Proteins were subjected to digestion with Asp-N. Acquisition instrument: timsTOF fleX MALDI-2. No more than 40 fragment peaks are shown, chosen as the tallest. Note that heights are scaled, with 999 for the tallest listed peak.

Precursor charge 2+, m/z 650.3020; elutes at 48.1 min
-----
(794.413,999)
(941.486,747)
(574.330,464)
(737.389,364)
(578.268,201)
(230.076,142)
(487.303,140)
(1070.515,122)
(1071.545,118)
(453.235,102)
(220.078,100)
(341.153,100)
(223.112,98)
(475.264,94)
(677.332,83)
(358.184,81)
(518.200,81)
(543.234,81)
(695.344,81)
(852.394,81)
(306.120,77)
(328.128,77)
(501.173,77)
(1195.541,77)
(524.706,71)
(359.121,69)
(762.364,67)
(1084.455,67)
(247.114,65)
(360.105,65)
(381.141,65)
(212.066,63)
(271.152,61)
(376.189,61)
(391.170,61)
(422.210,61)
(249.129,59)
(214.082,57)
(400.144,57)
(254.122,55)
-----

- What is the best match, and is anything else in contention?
  DNEFGYSNRVV (prob. 0.99)

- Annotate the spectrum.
  487.303: y4
574.330: y5
737.389: y6
794.413: y7
941.486: y8
1070.515: y9
230.076: b2
359.121: b3
212.066: b2-H2O
271.152: internal NR
358.184: internal SNR

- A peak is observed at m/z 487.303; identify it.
  m/z 487.303 is due to y4, that is, the last 4 residues (NRVV), charge 1+.

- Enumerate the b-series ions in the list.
  b2 and b3.

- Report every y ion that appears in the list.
  y4, y5, y6, y7, y8 and y9.